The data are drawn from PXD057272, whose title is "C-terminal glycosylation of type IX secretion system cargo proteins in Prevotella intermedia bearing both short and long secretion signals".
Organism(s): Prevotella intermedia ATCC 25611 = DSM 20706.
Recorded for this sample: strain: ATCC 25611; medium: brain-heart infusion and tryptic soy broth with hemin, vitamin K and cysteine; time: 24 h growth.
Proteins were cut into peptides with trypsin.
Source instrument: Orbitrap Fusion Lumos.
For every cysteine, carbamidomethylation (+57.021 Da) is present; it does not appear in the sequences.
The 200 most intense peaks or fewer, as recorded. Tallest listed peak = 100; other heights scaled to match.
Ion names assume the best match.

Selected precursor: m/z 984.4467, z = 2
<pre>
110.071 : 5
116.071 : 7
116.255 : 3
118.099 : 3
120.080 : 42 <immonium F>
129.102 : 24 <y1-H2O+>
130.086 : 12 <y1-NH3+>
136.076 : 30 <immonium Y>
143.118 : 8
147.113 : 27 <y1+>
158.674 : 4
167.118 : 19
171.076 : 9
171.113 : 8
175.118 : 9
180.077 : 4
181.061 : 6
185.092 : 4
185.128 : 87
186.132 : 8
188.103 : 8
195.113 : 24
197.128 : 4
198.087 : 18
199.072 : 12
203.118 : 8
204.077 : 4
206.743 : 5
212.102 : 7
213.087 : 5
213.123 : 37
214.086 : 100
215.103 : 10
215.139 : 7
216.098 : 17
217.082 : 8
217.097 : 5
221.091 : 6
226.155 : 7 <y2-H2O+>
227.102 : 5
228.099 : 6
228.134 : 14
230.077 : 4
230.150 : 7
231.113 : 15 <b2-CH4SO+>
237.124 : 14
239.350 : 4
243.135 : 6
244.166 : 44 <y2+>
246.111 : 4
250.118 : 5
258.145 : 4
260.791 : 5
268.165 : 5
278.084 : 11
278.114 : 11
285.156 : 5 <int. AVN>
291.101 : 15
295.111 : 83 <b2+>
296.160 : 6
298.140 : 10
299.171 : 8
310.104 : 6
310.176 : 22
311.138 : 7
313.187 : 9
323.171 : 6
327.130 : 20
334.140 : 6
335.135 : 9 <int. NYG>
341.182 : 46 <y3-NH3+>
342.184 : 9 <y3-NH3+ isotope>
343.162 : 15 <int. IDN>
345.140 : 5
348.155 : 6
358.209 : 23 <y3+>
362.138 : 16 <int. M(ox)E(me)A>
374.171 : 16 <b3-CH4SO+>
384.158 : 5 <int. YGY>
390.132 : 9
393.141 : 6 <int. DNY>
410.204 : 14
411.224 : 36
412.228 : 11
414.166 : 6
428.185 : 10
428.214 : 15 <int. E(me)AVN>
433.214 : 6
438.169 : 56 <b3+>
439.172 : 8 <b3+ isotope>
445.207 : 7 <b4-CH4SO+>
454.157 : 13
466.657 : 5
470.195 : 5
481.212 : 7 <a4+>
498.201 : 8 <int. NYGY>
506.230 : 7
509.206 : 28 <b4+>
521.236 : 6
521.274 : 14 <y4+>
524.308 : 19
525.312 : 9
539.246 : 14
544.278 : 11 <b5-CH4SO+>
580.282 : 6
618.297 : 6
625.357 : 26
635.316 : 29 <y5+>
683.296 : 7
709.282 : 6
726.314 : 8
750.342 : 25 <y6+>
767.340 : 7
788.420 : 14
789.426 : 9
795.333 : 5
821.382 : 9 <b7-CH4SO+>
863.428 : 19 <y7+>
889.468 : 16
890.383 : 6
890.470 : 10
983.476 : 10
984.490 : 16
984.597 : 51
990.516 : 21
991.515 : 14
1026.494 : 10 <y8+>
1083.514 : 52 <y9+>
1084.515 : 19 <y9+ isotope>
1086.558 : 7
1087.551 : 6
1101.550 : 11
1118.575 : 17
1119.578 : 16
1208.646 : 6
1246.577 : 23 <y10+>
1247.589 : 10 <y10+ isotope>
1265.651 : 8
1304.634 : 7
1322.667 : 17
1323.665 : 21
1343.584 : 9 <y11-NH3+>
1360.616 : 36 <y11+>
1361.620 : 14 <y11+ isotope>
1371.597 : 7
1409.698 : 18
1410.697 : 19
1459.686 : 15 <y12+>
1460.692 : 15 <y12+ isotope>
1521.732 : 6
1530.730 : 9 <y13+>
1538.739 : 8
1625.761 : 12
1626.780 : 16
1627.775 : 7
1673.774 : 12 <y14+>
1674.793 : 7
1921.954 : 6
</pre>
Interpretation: FM(ox)E(me)AVNYGYIDNYNPK
Reliability: 90%
Mods: oxidation on M2 and methylation on E3 | Molecular formula: C90H126N20O28S | Monoisotopic mass: 1966.8771 Da | Precursor error: +0.9 ppm | Matched intensity: 40% | Cleavages seen: 14 of 15 | Measured neutral mass: 1966.879 Da | Order taken from the database: F1-M2